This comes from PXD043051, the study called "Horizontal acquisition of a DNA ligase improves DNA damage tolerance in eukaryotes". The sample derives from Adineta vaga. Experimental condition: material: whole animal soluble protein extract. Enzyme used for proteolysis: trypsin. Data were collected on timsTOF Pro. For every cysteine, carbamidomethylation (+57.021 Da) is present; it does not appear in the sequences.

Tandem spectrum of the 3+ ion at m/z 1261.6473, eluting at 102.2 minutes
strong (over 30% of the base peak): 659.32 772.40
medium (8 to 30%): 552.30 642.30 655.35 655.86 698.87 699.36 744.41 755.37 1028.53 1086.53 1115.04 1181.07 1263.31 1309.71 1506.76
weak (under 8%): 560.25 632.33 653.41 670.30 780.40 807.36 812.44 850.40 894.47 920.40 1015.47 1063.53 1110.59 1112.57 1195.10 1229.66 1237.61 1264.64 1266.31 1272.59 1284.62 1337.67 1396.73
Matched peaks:
552.30: y4+
812.44: y6+ +FI
1028.53: y8+ +TD
1309.71: y11+ +PAL
655.35: y11++
1396.73: y12+ +S
698.87: y12++
780.40: y13++ +Y
1086.53: y20++
1115.04: y21++ +G
560.25: b6+
659.32: b7+ +V
772.40: b8+ +I
1110.59: b11+ +PQL
642.30: b7-NH3+
755.37: b8-NH3+
744.41: a8+
655.86: y11++ iso1
ID: NVMASGVIPQLSLIMGPCAGGAVYSPALTDFIFMVR [90%]
Modifications: only the fixed ones | Matched intensity: 69% | Cleavages seen: 12 of 35 | Neutral mass: 3781.920 Da